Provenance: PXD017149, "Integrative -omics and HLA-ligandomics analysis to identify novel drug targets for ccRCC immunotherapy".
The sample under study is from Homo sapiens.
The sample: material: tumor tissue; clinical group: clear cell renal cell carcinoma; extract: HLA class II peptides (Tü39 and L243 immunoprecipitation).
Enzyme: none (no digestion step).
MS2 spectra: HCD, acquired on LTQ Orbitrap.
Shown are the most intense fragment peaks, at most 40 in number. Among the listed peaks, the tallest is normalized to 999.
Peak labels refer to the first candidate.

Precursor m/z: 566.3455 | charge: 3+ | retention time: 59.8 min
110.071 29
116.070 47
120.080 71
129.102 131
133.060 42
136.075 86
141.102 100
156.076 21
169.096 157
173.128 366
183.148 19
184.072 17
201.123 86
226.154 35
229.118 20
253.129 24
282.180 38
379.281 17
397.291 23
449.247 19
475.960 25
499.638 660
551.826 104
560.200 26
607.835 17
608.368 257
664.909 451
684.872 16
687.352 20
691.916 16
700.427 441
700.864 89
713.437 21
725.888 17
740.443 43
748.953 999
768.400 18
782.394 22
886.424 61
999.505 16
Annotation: y13²⁺ 748.953 | y13³⁺ 499.638 | y11²⁺ 664.909 | y12²⁺ 700.427 | a2 173.128 | y10²⁺ 608.368 | internal PA 169.096 | y9²⁺ 551.826 | internal PA-CO 141.102 | b2 201.123 | imm(F) 120.080 | y13-NH3²⁺ 740.443 | internal IPA 282.180 | y12-NH3²⁺ 691.916
Suggested sequence: SIPAILFLPRKRSQA [0.90]
Modified residues: none; Chemical formula: C78H133N23O19; Calculated monoisotopic mass: 1696.0148 Da; Precursor mass error: -0.1 ppm; Neutral mass: 1696.015 Da